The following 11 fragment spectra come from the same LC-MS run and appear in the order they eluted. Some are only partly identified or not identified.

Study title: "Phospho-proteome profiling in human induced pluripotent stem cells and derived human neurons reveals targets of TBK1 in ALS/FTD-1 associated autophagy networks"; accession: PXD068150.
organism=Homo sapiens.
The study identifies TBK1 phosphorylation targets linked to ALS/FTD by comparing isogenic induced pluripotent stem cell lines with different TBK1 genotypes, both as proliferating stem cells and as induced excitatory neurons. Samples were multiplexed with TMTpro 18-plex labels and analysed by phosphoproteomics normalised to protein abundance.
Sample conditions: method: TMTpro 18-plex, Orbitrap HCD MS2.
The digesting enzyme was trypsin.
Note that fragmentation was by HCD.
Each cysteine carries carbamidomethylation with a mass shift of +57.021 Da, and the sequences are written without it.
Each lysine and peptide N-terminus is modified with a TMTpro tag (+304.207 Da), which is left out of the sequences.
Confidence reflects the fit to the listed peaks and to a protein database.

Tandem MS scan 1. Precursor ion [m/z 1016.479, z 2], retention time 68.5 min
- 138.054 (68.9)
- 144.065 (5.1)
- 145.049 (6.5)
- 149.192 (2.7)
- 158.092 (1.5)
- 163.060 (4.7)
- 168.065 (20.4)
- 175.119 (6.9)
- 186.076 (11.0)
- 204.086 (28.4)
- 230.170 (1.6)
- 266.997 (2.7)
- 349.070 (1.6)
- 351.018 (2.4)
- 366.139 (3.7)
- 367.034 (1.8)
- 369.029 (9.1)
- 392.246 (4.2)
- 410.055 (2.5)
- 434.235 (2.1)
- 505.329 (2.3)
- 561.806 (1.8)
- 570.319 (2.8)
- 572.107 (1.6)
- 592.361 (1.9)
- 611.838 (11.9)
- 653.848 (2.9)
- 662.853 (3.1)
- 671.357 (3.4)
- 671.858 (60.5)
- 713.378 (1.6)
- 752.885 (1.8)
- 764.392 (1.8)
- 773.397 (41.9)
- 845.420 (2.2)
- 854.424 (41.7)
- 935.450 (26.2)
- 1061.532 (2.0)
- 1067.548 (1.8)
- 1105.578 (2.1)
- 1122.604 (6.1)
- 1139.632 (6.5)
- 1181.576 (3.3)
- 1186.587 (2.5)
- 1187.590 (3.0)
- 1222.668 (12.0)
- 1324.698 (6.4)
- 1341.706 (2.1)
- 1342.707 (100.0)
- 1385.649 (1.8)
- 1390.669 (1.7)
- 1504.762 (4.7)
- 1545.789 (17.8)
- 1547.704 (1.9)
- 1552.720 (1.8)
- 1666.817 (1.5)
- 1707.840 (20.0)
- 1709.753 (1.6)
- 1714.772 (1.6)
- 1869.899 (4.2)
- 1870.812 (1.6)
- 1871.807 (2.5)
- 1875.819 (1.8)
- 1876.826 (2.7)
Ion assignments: Y1 at 1342.707, oxonium HexNAc fragment at 138.054, Y1++ at 671.858, Y2++ at 773.397, Y3++ at 854.424, oxonium HexNAc at 204.086, Y4++ at 935.450, oxonium HexNAc-2H2O at 168.065, Y3 at 1707.840, Y2 at 1545.789, oxonium HexNAc-H2O at 186.076, y1 at 175.119, Y0 at 1139.632, oxonium HexNAc fragment at 144.065, Y4 at 1869.899, b1 at 392.246, oxonium HexHexNAc at 366.139, Y0++ at 570.319, b2 at 505.329, y4 at 434.235, b3 at 592.361, y1-NH3 at 158.092
First choice: SLSN[Glycan:HexNAc2Hex3]STAR (probable, 90%)
Theoretical neutral mass: 2030.9439 Da

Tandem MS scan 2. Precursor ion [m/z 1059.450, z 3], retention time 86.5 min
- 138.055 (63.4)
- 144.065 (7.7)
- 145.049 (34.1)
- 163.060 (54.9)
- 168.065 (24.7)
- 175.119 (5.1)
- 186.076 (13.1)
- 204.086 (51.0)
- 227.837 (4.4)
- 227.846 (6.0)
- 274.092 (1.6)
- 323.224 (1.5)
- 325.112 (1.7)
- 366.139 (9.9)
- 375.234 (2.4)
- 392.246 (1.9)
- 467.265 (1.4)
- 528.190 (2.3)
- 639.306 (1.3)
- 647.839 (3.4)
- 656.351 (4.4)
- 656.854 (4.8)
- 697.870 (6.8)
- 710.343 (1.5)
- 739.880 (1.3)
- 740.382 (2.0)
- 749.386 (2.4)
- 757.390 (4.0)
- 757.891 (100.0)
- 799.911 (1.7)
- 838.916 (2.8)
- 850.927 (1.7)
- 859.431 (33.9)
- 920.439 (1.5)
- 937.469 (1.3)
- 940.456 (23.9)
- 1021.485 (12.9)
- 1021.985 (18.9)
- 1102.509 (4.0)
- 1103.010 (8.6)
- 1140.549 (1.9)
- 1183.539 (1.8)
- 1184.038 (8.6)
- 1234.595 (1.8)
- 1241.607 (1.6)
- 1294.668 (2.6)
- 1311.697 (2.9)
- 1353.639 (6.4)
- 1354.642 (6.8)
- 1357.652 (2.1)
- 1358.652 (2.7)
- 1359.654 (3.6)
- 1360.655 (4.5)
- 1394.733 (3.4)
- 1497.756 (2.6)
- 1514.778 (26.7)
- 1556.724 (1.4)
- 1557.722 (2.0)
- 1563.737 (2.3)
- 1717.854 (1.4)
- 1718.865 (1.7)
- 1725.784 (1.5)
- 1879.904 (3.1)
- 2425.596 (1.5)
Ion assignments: Y1++ at 757.891, oxonium HexNAc fragment at 138.055, oxonium HexNAc at 204.086, Y2++ at 859.431, Y1 at 1514.778, oxonium HexNAc-2H2O at 168.065, Y3++ at 940.456, oxonium HexNAc-H2O at 186.076, b7-NH3 at 1021.485, oxonium HexHexNAc at 366.139, Y5++ isotope at 1103.010, oxonium HexNAc fragment at 144.065, y1 at 175.119, Y0++ isotope at 656.854, Y0++ at 656.351, Y5++ at 1102.509, Y3 at 1879.904, Y0 at 1311.697, y3 at 375.234, oxonium Hex2HexNAc at 528.190, b1 at 392.246, Y2 isotope at 1718.865, b6-NH3 at 920.439, b4 at 710.343, Y2 at 1717.854, b3 at 639.306, b6 at 937.469
First choice: SSCAN[Glycan:HexNAc2Hex9]ITVR (probable, 90%)
Theoretical neutral mass: 3175.3279 Da

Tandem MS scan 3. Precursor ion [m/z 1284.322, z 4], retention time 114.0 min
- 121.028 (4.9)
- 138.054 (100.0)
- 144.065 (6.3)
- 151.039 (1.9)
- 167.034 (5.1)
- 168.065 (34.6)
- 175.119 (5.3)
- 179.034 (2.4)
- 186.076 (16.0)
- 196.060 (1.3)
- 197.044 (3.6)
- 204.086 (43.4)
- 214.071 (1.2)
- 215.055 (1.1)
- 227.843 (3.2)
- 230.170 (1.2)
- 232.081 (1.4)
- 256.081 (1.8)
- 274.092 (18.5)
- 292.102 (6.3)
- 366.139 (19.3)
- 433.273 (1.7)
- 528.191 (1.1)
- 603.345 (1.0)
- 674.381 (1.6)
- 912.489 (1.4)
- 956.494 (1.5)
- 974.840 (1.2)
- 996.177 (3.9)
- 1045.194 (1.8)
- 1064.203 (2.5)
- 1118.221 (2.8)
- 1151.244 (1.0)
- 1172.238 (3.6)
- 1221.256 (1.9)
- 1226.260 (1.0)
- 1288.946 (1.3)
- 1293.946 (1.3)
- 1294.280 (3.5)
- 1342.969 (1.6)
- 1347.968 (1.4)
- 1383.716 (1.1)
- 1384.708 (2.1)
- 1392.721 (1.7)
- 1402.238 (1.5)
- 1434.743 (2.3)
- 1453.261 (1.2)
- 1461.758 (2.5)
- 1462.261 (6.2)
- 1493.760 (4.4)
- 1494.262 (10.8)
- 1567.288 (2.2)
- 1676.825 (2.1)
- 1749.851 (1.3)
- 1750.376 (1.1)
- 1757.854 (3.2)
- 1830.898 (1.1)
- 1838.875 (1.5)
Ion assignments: no assignments
First choice: no confident match

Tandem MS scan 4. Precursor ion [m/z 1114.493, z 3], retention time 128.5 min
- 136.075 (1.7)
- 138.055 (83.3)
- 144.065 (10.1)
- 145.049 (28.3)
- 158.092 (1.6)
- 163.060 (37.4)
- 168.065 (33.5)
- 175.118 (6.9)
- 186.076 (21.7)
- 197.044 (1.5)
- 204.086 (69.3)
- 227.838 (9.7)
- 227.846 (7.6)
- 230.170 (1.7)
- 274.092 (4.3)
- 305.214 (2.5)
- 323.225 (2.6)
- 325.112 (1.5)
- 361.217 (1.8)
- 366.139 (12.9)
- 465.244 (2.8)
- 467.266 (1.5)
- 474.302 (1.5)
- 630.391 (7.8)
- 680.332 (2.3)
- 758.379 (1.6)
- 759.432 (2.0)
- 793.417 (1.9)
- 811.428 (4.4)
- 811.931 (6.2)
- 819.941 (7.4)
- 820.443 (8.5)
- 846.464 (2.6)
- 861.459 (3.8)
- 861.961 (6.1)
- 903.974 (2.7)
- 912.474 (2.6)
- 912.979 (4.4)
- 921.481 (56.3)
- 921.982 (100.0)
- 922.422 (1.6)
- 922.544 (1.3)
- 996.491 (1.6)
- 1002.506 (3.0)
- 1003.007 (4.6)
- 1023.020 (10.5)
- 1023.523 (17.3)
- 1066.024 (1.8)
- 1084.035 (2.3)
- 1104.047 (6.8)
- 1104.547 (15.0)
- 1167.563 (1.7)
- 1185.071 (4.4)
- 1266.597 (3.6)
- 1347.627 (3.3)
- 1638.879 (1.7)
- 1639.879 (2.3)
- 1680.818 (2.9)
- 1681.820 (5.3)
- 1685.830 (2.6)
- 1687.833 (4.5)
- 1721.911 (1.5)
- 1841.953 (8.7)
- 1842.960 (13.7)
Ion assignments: Y1++ isotope at 921.982, oxonium HexNAc fragment at 138.055, oxonium HexNAc at 204.086, Y1++ at 921.481, oxonium HexNAc-2H2O at 168.065, oxonium HexNAc-H2O at 186.076, Y2++ isotope at 1023.523, Y3++ isotope at 1104.547, Y1 isotope at 1842.960, oxonium HexHexNAc at 366.139, Y2++ at 1023.020, oxonium HexNAc fragment at 144.065, Y1 at 1841.953, Y0++ isotope at 820.443, y6 at 630.391, Y0++ at 819.941, y1 at 175.118, Y3++ at 1104.047, Y4++ at 1185.071, b1 at 465.244, y8 at 846.464, cleaved tag at 305.214, b3 at 680.332, Y0 isotope at 1639.879, y7 at 759.432, b4 at 793.417, y3 at 361.217, Y0 at 1638.879, y1-NH3 at 158.092, y4 at 474.302
First choice: CTN[Glycan:HexNAc2Hex8]LSEGVLSVR (probable, 90%)
Theoretical neutral mass: 3340.4545 Da

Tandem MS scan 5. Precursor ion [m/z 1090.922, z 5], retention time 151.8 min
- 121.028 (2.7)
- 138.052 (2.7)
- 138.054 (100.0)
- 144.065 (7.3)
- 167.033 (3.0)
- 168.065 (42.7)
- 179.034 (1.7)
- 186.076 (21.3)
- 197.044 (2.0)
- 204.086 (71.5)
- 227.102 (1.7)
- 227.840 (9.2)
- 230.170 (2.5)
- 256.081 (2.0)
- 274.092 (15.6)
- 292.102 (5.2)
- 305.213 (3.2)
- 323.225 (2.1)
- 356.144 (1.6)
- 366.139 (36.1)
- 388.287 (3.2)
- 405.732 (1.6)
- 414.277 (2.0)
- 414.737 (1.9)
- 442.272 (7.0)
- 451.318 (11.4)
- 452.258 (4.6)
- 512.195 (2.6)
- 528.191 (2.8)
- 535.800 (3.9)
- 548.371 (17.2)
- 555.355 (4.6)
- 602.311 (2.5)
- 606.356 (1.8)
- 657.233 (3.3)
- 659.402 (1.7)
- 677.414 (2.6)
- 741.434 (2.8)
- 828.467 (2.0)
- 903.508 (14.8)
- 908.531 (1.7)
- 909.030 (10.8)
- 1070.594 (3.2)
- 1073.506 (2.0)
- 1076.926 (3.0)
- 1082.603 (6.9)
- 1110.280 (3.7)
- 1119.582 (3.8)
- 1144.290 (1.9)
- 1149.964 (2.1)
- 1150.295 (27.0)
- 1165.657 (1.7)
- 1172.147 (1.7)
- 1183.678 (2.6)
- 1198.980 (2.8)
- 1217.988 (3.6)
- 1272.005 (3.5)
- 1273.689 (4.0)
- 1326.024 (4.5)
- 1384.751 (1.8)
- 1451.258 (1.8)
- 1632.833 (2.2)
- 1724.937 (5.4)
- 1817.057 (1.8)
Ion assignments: oxonium HexNAc fragment at 138.054, oxonium HexNAc at 204.086, oxonium HexNAc-2H2O at 168.065, oxonium HexHexNAc at 366.139, Y1+++ at 1150.295, oxonium HexNAc-H2O at 186.076, y2 at 548.371, oxonium NeuAc-H2O at 274.092, y5 at 903.508, y1 at 451.318, b10++ at 909.030, oxonium HexNAc fragment at 144.065, b1 at 442.272, Y0+++ at 1082.603, Y1++ at 1724.937, oxonium NeuAc at 292.102, b2 at 555.355, y5++ at 452.258, Y4+++ at 1326.024, b6++ at 535.800, y7 at 1119.582, Y2+++ at 1217.988, Y3+++ at 1272.005, oxonium HexHexNAcNeuAc at 657.233, b6 at 1070.594, cleaved tag at 305.213, b3 at 741.434, oxonium Hex2HexNAc at 528.191, y3 at 677.414, b7 at 1183.678, a1 at 414.277, b4 at 828.467, b4++ at 414.737, b10 at 1817.057, b10+++ at 606.356, b9 at 1384.751, internal EP at 227.102, y3-H2O at 659.402, b15++ at 1172.147, b7-H2O at 1165.657, b4-H2O++ at 405.732, internal EPE at 356.144
First choice: HIWSLEISNKPNVSEPEEPK plus an N-glycan near 2205 Da; its composition is open (probable, 90%)

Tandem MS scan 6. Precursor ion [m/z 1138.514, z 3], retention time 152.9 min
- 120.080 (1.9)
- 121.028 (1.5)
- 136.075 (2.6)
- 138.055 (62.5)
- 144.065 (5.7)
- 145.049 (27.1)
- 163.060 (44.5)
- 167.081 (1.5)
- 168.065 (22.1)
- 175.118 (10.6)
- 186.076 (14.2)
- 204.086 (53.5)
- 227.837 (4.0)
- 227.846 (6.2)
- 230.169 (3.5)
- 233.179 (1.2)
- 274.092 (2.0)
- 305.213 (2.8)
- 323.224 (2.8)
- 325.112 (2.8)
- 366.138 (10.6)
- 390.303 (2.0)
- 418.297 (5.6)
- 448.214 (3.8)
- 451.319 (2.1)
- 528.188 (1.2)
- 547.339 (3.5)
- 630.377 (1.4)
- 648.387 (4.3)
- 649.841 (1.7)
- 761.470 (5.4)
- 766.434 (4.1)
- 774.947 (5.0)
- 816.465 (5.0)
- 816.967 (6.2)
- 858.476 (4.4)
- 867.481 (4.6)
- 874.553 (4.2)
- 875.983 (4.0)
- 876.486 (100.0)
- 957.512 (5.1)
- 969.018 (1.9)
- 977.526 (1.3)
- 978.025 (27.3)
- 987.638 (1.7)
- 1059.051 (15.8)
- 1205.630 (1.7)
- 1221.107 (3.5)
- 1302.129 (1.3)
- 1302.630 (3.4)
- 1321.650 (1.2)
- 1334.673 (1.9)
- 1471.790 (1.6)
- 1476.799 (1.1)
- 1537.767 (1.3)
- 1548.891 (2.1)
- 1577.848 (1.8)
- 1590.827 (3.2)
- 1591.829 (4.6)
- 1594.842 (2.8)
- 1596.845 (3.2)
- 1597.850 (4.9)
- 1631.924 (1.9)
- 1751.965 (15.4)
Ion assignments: Y1++ at 876.486, oxonium HexNAc fragment at 138.055, oxonium HexNAc at 204.086, Y2++ at 978.025, oxonium HexNAc-2H2O at 168.065, Y3++ at 1059.051, Y1 at 1751.965, oxonium HexNAc-H2O at 186.076, oxonium HexHexNAc at 366.138, y1 at 175.118, oxonium HexNAc fragment at 144.065, b1 at 418.297, b4 at 761.470, Y0++ at 774.947, b3 at 648.387, b5 at 874.553, y4 at 448.214, b2 at 547.339, Y5++ at 1221.107, cleaved tag at 305.213, Y0 at 1548.891, a1 at 390.303, b6 at 987.638, b3-H2O at 630.377, oxonium Hex2HexNAc at 528.188
First choice: IETILLN[Glycan:HexNAc2Hex9]GTDR (probable, 90%)
Theoretical neutral mass: 3412.5185 Da

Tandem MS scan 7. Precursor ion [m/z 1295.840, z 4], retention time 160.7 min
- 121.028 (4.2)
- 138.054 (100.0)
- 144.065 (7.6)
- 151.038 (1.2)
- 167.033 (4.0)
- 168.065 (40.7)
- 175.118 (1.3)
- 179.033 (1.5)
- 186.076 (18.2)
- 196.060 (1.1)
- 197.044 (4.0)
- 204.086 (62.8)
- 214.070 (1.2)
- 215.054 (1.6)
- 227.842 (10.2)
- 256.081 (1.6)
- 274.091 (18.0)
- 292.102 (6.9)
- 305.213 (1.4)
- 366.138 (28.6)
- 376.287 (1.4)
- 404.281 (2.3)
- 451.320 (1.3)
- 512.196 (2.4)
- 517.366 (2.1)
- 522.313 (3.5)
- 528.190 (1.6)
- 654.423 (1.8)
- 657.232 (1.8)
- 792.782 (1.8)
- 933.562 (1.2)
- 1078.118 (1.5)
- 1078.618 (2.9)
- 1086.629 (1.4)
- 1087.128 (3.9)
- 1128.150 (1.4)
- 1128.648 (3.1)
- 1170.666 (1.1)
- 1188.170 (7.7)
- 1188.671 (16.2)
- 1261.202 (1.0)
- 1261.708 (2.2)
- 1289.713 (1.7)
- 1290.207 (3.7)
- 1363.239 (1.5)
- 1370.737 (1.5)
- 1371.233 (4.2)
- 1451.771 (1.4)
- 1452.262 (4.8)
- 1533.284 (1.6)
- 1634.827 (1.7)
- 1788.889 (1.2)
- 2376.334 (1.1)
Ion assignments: oxonium HexNAc fragment at 138.054, oxonium HexNAc at 204.086, oxonium HexNAc-2H2O at 168.065, oxonium HexHexNAc at 366.138, oxonium HexNAc-H2O at 186.076, oxonium NeuAc-H2O at 274.091, Y1++ isotope at 1188.671, Y1++ at 1188.170, oxonium HexNAc fragment at 144.065, oxonium NeuAc at 292.102, Y4++ isotope at 1452.262, Y3++ isotope at 1371.233, Y0++ isotope at 1087.128, Y2++ isotope at 1290.207, y4 at 522.313, oxonium HexHexNAcFuc at 512.196, b1 at 404.281, Y1+Fuc++ isotope at 1261.708, b2 at 517.366, b3 at 654.423, oxonium HexHexNAcNeuAc at 657.232, Y2++ at 1289.713, oxonium Hex2HexNAc at 528.190, Y3++ at 1370.737, a1 at 376.287, cleaved tag at 305.213, Y0++ at 1086.629, Y4++ at 1451.771, y1 at 175.118, y8 at 933.562, Y1+Fuc++ at 1261.202
First choice: VLHN[Glycan:HexNAc5Hex6Fuc1NeuAc3]GTLAELQGLPHIR via the M+1 peak (probable, 90%)
Theoretical neutral mass: 5178.3079 Da

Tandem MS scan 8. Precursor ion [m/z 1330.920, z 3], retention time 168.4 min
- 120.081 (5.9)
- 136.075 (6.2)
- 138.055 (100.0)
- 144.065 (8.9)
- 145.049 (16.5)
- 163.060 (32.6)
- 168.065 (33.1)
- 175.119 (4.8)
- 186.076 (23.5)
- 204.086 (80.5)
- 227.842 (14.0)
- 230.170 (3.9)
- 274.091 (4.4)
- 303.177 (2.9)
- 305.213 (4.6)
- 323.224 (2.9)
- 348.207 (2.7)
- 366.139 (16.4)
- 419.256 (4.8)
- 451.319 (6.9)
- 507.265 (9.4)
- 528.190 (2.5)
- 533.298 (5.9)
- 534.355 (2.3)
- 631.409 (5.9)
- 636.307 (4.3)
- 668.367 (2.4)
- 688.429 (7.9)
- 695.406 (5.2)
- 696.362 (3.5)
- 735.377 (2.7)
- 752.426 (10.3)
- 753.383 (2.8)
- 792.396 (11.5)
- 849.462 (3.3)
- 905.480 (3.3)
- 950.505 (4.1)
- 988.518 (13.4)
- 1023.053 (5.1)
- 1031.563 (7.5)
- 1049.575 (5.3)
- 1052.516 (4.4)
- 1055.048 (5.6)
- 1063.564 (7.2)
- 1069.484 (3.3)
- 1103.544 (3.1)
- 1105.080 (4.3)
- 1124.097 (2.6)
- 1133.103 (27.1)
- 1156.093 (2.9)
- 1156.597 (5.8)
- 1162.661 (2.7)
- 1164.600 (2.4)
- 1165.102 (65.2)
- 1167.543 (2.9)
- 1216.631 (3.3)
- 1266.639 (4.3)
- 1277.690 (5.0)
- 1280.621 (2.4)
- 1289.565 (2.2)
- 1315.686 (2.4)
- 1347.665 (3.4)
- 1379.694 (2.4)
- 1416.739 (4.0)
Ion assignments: oxonium HexNAc fragment at 138.055, oxonium HexNAc at 204.086, Y1++ at 1165.102, oxonium HexNAc-2H2O at 168.065, oxonium HexNAc-H2O at 186.076, oxonium HexHexNAc at 366.139, y10-CH4SO at 988.518, y8 at 792.396, y5 at 507.265, oxonium HexNAc fragment at 144.065, Y0++ at 1063.564, F immonium at 120.081, b2 at 533.298, y1 at 175.119, b1 at 419.256, cleaved tag at 305.213, y10 at 1052.516, y6 at 636.307, Y2++ at 1266.639, y14-CH4SO at 1416.739, Y3++ at 1347.665, y9 at 905.480, y12-CH4SO at 1216.631, y11-CH4SO at 1103.544, y3 at 303.177, y11 at 1167.543, y7 at 735.377, oxonium Hex2HexNAc at 528.190, y12 at 1280.621, y13 at 1379.694
First choice: NNLTVIDM[Oxidation]IGVEGFGAR, glycosylated (about 1865 Da of glycan, composition uncertain) (probable, 90%)

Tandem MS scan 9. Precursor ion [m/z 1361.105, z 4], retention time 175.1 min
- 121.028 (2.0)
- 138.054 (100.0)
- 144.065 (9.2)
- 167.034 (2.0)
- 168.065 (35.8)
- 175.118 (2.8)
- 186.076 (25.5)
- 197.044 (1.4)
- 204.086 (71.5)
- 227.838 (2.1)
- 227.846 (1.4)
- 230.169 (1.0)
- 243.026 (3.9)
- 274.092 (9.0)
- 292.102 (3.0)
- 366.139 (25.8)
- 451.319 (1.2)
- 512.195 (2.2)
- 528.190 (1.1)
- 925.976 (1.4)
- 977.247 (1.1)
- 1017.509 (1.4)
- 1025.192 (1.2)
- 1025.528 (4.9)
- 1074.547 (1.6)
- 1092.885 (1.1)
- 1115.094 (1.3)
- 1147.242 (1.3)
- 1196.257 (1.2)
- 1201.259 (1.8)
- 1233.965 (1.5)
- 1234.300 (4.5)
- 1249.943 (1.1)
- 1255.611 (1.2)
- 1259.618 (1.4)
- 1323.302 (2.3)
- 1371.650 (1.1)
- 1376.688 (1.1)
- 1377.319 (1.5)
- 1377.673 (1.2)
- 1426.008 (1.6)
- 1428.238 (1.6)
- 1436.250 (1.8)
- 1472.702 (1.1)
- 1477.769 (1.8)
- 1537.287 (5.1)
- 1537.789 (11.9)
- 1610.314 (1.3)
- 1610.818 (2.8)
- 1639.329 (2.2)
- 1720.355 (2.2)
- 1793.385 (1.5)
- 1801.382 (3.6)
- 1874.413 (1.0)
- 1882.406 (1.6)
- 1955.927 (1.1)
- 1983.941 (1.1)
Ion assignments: no assignments
First choice: not identified

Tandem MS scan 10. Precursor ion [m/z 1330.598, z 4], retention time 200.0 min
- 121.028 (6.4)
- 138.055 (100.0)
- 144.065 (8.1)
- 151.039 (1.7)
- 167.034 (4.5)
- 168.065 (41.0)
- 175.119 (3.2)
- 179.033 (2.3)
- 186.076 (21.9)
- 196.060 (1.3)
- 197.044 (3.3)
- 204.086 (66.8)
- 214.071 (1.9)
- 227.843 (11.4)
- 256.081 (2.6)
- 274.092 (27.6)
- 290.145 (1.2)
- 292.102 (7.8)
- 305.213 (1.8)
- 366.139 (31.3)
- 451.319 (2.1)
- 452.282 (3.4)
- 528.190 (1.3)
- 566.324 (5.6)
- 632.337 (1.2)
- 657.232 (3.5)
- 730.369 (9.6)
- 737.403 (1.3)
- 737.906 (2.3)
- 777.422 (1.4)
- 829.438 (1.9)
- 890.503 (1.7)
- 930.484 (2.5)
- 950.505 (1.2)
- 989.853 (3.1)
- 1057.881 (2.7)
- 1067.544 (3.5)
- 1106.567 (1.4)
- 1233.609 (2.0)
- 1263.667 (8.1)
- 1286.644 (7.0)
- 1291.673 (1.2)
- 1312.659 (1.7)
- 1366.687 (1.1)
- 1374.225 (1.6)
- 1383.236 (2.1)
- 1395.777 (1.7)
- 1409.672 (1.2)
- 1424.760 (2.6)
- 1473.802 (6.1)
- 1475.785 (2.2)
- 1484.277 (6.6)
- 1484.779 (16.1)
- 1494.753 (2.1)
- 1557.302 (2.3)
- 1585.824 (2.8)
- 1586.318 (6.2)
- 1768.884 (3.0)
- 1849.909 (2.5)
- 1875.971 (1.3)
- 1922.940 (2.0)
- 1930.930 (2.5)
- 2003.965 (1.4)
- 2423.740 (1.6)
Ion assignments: oxonium HexNAc fragment at 138.055, oxonium HexNAc at 204.086, oxonium HexNAc-2H2O at 168.065, oxonium HexHexNAc at 366.139, oxonium NeuAc-H2O at 274.092, oxonium HexNAc-H2O at 186.076, b10-NH3 at 1484.779, y6 at 730.369, oxonium HexNAc fragment at 144.065, y11 at 1263.667, oxonium NeuAc at 292.102, Y1++ at 1484.277, Y2++ isotope at 1586.318, y13 at 1473.802, b2 at 566.324, y9 at 1067.544, oxonium HexHexNAcNeuAc at 657.232, b1 at 452.282, y1 at 175.119, Y1+++ at 989.853, Y2++ at 1585.824, y8 at 930.484, y13++ isotope at 737.906, Y1+Fuc++ at 1557.302, y7 at 829.438, cleaved tag at 305.213, b5 at 890.503, b4 at 777.422, y13++ at 737.403, oxonium Hex2HexNAc at 528.190, y2 at 290.145, y11++ at 632.337, b8 at 1291.673
First choice: FNPN[Glycan:HexNAc5Hex5Fuc1NeuAc2]ISWQPIPVHTVPITEDR via the M+1 peak (probable, 90%)
Theoretical neutral mass: 5317.3766 Da

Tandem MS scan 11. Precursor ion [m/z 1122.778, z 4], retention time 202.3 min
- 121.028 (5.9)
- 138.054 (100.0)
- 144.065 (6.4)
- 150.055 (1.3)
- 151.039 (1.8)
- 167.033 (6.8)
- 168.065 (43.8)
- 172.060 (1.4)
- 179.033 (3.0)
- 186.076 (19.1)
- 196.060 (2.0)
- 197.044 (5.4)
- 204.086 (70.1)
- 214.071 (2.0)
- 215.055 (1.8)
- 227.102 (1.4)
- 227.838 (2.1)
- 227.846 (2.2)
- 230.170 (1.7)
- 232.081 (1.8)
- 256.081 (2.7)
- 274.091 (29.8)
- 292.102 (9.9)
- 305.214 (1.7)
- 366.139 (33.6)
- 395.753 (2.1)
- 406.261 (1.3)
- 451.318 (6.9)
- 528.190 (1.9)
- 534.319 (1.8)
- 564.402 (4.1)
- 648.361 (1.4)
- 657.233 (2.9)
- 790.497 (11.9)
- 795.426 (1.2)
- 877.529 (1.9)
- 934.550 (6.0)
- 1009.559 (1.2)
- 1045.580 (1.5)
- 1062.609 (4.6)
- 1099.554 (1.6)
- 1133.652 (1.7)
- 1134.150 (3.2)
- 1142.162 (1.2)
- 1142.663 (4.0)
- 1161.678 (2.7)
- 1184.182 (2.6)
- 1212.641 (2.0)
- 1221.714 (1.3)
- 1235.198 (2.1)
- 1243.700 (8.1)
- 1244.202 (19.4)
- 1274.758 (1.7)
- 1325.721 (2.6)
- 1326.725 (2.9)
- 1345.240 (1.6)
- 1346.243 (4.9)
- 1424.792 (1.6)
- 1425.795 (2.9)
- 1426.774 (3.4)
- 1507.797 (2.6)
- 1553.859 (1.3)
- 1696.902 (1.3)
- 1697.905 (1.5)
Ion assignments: oxonium HexNAc fragment at 138.054, oxonium HexNAc at 204.086, oxonium HexNAc-2H2O at 168.065, oxonium HexHexNAc at 366.139, oxonium NeuAc-H2O at 274.091, Y1++ isotope at 1244.202, oxonium HexNAc-H2O at 186.076, y4 at 790.497, oxonium NeuAc at 292.102, Y1++ at 1243.700, y1 at 451.318, oxonium HexNAc fragment at 144.065, y6 at 934.550, y7 at 1062.609, y2 at 564.402, oxonium HexHexNAcNeuAc at 657.233, y8 at 1161.678, y4++ at 395.753, y5 at 877.529, oxonium Hex2HexNAc at 528.190, b2 at 534.319, cleaved tag at 305.214, y9 at 1274.758, Y2++ at 1345.240, y7-NH3 at 1045.580, b3 at 648.361, internal PE at 227.102, b8 at 1221.714, b1 at 406.261, b6 at 1009.559, Y0++ at 1142.162, b4 at 795.426
First choice: TQN[Glycan:HexNAc4Hex5NeuAc2]FTLLVQGSPELK (probable, 90%)
Theoretical neutral mass: 4487.0856 Da